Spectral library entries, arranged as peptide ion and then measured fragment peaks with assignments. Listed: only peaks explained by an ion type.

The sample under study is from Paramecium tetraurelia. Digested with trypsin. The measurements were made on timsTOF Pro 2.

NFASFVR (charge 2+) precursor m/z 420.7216
72.081 467 <immonium V>
87.056 499 <a1+>
120.081 7172 <immonium F>
158.091 523 <y1-NH3+>
175.118 2824 <y1+>
234.123 8095 <a2+>
245.091 550 <b2-NH3+>
257.160 456 <y2-NH3+>
262.118 889 <b2+>
274.186 601 <y2+>
508.287 6039 <y4+>
579.323 9999 <y5+>
Confidence in the match: 0.90

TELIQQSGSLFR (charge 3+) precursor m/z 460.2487
101.071 4094 <immonium Q>
120.080 9867 <immonium F>
175.118 2029 <y1+>
203.102 5839 <a2+>
231.096 9999 <b2+>
344.180 8212 <b3+>
435.270 1712 <y3+>
522.297 1831 <y4+>
579.321 8529 <y5+>
666.349 8647 <y6+>
Confidence in the match: 0.99

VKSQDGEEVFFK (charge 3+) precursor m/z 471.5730
101.071 1091 <immonium Q>
102.055 3579 <immonium E>
120.081 6244 <immonium F>
129.102 9999 <y1-H2O+>
130.086 2878 <y1-NH3+>
147.113 4191 <y1+>
187.071 419 <internal-GE>
216.097 1100 <internal-SQ>
216.134 327 <internal-KS>
219.149 415 <internal-VF-CO>
228.170 827 <b2+>
247.144 449 <internal-VF>
276.169 880 <y2-H2O+>
279.647 292 <b5++>
294.181 6435 <y2+>
302.097 363 <internal-DGE>
331.126 442 <internal-SQD>
441.250 5307 <y3+>
459.217 421 <internal-KSQD>
540.319 3596 <y4+>
558.291 370 <b5+>
651.349 990 <y5-H2O+>
657.329 378 <y11++>
669.359 4309 <y5+>
744.347 598 <b7+>
798.398 389 <y6+>
837.406 402 <y7-H2O+>
855.409 1365 <y7+>
873.391 1271 <b8+>
Confidence in the match: 0.99